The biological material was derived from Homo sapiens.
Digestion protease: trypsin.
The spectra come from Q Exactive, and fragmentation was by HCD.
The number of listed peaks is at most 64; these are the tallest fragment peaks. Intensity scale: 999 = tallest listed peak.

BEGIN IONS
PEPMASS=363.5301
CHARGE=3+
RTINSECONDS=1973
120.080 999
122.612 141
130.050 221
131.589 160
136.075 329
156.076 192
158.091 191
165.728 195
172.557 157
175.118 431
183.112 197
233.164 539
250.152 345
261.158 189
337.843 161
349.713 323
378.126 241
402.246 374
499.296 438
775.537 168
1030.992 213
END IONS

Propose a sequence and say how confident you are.
  LFDDVPQVR: 0.98

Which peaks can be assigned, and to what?
120.08 imm. F, 233.16 a2, 499.30 y4, 175.12 y1, 402.25 y3, 250.15 y4^2+, 378.13 internal-FDD, 158.09 y1-NH3, 261.16 b2

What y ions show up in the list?
y1, y3 and y4.

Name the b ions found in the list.
b2.